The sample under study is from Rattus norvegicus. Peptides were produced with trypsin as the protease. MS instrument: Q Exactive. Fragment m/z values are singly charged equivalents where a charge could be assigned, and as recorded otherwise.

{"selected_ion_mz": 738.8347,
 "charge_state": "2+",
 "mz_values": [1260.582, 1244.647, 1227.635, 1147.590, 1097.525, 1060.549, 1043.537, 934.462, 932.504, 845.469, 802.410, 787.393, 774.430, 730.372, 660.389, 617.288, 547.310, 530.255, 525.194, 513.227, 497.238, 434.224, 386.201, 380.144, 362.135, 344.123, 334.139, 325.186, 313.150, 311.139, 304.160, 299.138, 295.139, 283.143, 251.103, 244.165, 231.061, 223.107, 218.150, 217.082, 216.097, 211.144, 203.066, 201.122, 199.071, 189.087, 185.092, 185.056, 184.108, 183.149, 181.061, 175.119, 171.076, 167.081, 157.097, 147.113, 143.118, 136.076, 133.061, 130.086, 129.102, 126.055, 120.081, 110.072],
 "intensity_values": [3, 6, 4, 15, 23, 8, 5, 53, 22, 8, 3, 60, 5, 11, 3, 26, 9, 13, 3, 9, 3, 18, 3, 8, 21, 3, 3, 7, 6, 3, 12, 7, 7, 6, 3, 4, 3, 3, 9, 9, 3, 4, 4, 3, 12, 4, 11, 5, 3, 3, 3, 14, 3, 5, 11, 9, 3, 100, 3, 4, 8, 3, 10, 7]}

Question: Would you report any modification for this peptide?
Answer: No modifications to list.

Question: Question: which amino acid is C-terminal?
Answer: Arginine, i.e. R.

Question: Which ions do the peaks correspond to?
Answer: y1 +R = 175.119, y2 +E = 304.160, y4 +PE = 530.255, y5 +S = 617.288, y6 +L = 730.372, y7 +G = 787.393, y8 +F = 934.462, y9 +Y = 1097.525, y10 +Y = 1260.582, b2 +ES = 217.082, b3 +Y = 380.144, y4-NH3 = 513.227, b2-H2O = 199.071, b3-H2O = 362.135, b4-H2O = 525.194, a2 = 189.087, internal SP-CO = 157.097, internal SP-H2O = 167.081, internal SP = 185.092, internal LS = 201.122, internal SY-CO = 223.107, internal SY = 251.103, internal YF-CO = 283.143, internal YF = 311.139, F immonium = 120.081, Y immonium = 136.076

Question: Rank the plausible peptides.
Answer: ESYYFGLSPEER (near certain, 99%)

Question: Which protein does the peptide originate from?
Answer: ubiquitinyl hydrolase 1 (Otud4, A0ABK0LA32), residues 435 to 446 (shared; other genes: 1).

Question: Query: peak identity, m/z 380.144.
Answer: That's b3 at m/z 380.144, in other words the first 3 residues (ESY), charge 1+.

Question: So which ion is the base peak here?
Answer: m/z 136.076 is due to Y immonium, that is, the immonium ion of tyrosine.